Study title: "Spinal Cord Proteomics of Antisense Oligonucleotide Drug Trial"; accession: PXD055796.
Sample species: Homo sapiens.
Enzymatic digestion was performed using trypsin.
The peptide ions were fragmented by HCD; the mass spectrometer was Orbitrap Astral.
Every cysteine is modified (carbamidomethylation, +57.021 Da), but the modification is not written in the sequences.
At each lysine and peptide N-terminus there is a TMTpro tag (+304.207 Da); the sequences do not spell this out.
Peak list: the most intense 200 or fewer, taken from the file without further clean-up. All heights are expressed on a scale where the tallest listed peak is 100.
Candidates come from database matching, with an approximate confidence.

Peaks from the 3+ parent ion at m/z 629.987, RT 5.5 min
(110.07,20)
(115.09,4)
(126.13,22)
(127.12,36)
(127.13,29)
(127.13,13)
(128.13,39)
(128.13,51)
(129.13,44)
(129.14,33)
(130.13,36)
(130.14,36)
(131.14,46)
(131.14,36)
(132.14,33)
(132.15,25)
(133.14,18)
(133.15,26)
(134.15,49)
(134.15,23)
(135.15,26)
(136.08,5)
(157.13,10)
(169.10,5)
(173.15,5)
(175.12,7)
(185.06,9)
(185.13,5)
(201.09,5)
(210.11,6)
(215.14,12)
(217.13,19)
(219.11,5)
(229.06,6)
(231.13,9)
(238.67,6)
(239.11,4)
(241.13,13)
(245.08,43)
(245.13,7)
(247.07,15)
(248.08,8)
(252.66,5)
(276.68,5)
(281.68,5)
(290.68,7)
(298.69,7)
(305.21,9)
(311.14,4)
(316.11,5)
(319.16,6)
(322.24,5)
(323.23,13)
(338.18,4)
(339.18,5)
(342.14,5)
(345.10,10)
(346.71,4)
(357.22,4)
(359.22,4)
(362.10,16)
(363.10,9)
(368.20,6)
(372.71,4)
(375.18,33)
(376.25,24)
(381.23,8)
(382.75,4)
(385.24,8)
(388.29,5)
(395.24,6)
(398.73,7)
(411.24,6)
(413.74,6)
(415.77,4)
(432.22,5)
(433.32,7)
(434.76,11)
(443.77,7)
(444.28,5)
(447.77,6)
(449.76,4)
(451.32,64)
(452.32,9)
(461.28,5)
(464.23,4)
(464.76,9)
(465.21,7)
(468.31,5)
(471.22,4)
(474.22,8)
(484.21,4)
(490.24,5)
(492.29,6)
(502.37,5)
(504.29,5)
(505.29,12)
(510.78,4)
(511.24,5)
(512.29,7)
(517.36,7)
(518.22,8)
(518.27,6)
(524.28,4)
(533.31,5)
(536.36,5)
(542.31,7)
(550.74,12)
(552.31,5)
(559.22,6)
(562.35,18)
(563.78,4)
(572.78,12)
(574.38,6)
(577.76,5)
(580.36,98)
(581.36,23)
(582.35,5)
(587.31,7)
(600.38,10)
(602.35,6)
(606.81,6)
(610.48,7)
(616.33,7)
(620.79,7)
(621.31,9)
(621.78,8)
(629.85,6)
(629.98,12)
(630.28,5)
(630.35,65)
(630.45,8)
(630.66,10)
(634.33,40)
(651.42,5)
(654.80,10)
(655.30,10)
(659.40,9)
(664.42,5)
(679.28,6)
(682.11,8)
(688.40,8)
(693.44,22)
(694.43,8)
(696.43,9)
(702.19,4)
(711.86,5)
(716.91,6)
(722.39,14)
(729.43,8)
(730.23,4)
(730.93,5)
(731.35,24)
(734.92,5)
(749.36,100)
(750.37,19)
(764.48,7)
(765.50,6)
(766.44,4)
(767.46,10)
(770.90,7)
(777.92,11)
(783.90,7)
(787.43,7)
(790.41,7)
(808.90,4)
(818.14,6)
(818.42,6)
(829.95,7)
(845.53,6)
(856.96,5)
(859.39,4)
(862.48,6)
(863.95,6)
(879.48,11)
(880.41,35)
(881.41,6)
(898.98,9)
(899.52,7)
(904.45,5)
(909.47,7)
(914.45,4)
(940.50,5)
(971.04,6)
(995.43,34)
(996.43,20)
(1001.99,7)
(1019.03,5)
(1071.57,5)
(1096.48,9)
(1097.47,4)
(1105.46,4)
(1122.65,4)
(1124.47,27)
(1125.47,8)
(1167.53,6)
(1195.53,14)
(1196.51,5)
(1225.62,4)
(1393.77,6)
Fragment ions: b(4) 749.36, y(2) 580.36, y(1) 451.32, reporter 128.13, reporter 134.15, reporter 131.14, reporter 129.13, internal-ED 245.08, b(3) 634.33, reporter 128.13, reporter 130.13, reporter 127.12, reporter 130.14, reporter 131.14, b(5) 880.41, b(6) 995.43, reporter 132.14, reporter 129.14, reporter 127.13, b(7) 1124.47, reporter 135.15, reporter 133.15, reporter 132.15, b(1) 376.25, b(4)-18 731.35, y(2) isotope 581.36, reporter 134.15, reporter 126.13, y(3) 693.44, b(6) isotope 996.43, y(2)-18 562.35, reporter 133.14, internal-DMD 362.10, internal-DM 247.07, b(8) 1195.53, reporter 127.13, b(2) 505.29, prec^3 629.98, internal-AI-28 157.13, y(1) isotope 452.32, tag ion 305.21, internal-DMD isotope 363.10, a(7) 1096.48, b(7) isotope 1125.47, y(4) 764.48, y(2)^2 290.68, b(3)-18 616.33, y(2)-18^2 281.68, internal-AI 185.13, internal-DEA 316.11, a(7) isotope 1097.47, y(4)^2 382.75
Interpretation: AEEDMDEAIEK
Probability: 0.99
Not ruled out: -
Formula: C67[13C]14H132N14[15N]4O30S; Protein: Microtubule-associated protein 1B (MAP1B, P46821); Protein's organism: Homo sapiens; Neutral mass: 1886.939 Da; Order taken from the database: none